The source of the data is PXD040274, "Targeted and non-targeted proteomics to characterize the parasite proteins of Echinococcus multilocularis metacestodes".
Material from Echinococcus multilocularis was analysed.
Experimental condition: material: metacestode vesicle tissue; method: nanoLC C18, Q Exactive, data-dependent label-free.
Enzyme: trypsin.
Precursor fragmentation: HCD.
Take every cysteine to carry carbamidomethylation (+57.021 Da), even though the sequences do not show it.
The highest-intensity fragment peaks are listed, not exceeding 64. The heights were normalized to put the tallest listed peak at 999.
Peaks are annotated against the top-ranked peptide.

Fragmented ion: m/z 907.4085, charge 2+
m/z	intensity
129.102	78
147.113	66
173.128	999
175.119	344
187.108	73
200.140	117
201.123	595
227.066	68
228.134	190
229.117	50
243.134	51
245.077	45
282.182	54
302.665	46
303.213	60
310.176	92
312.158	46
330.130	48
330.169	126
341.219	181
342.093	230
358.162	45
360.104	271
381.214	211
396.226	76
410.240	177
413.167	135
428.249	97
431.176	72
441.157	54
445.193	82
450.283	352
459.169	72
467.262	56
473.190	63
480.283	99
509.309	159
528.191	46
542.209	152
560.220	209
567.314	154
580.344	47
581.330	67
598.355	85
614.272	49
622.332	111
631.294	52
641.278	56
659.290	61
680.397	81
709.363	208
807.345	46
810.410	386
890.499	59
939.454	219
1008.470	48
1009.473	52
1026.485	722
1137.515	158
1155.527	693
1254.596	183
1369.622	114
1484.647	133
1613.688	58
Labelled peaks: y1 = 175.12, y2 = 303.21, y3 = 450.28, y5 = 622.33, y6 = 709.36, y7 = 810.41, y8 = 939.45, y9 = 1026.49, y10 = 1155.53, y11 = 1254.60, y12 = 1369.62, y13 = 1484.65, y14 = 1613.69, y14++ = 807.35, b2 = 201.12, b3 = 330.17, b4 = 445.19, b5 = 560.22, b6 = 659.29, y9-H2O = 1008.47, y10-H2O = 1137.52, b3-H2O = 312.16, b5-H2O = 542.21, b6-H2O = 641.28, a2 = 173.13, a6 = 631.29, int ED-H2O = 227.07, int VE = 229.12, int LE = 243.13, int ED = 245.08, int DDV = 330.13, int EDD-H2O = 342.09, int LED = 358.16, int EDD = 360.10, int DVES = 431.18, int EDDV = 459.17, int LEDD = 473.19, y9-H2O isotope = 1009.47
Call: SLEDDVESETSGDFKR
Probability: 99%
Chemical formula: C74H116N20O33
Error: +0.6 ppm
Bond coverage: 13 of 15
Source protein: Annexin (EmuJ_000243600, A0A087W1V1)
Location: 131-146
Species: Echinococcus multilocularis
Order not shown by the fragments: S1-L2, G12-D13